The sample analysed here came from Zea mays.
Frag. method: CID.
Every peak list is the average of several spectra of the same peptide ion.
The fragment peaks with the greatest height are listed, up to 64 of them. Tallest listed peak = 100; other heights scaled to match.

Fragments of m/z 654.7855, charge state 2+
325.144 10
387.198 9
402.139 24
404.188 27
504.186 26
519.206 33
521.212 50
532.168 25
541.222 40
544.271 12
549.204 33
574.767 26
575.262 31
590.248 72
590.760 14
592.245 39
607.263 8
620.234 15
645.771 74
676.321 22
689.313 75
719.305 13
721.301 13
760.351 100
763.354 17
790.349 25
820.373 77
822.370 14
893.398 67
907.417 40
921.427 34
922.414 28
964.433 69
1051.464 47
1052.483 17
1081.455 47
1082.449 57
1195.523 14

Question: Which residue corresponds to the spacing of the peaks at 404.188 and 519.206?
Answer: The distance between the peaks is 115.018, which fits the residue mass of aspartate (D), 115.027.

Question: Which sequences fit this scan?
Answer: {"C(cam)PSGFAVADGDGR": "99%"}

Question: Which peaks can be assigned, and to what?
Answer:
402.139 b4+
404.188 y4+
519.206 y5+
521.212 a5+
549.204 b5+
574.767 y12++
575.262 y12++ 13C
590.248 y6+
592.245 a6+
620.234 b6+
645.771 parent-H2O++
689.313 y7+
719.305 b7+
760.351 y8+
790.349 b8+
907.417 y9+
964.433 y10+
1051.464 y11+
1052.483 y11+ 13C